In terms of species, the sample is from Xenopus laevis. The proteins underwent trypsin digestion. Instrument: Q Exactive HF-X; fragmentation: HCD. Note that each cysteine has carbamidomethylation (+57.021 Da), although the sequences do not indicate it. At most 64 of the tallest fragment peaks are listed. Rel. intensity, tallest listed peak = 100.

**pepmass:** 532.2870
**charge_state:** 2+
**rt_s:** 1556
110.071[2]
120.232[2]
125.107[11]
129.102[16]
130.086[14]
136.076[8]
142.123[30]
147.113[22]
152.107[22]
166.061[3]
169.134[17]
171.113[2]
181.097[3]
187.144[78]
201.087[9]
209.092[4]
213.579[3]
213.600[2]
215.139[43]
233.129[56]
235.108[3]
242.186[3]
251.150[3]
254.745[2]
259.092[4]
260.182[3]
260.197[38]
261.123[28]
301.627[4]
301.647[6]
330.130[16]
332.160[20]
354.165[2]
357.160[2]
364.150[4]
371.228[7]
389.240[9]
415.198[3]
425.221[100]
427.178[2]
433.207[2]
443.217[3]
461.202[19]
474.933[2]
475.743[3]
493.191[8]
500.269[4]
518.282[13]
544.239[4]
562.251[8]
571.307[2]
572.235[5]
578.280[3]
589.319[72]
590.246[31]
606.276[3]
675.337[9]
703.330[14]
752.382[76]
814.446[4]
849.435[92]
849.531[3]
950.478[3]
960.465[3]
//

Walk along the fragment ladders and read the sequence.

Precursor at m/z 532.2870 and 2+, hence neutral mass 1062.559 Da.

Reading the y ions from the C-terminus, with water plus a proton (19.018) as the start:
y1 147.113: +128.095 = K
y2 260.197: +113.084 = L/I
y3 389.240: +129.043 = E
y4 518.282: +129.042 = E
y5 589.319: +71.037 = A
y6 752.382: +163.063 = Y
y7 849.435: +97.053 = P
y8 950.478: +101.043 = T
The gap from the last y ion to the whole peptide (MH+) is 113.09, which corresponds to L/I

Stepping through the b ions from the N-terminus, beginning from a proton (1.007):
b2 215.139: +214.132 = a gap (could be L/I + T, in either order)
b? 675.337: +460.198 = an unresolved gap
Difference between MH+ less water and the last b ion: 370.22 = an unresolved gap

Match: LTPYAEELK, calculated mass 1062.560 Da. The masses do not tell L from I, so that choice is not read from the ladders.

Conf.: near certain
Fragment annotation: y1-18 at 129.102; y1-17 at 130.086; imm Y at 136.076; y1 at 147.113; a2 at 187.144; int AE at 201.087; b2 at 215.139; int PY-28 at 233.129; int YA at 235.108; y2-18 at 242.186; int EE at 259.092; y2 at 260.197; int PY at 261.123; int AEE at 330.130; int PYA at 332.160; int YAE at 364.150; y3-18 at 371.228; y3 at 389.240; y7^2 at 425.221; int TPYA at 433.207; int PYAE at 461.202; y8^2 at 475.743; int YAEE at 493.191; y4-18 at 500.269; y4 at 518.282; y5-18 at 571.307; y5 at 589.319; int PYAEE at 590.246; b6 at 675.337; int PYAEEL at 703.330; y6 at 752.382; y7 at 849.435; y8 at 950.478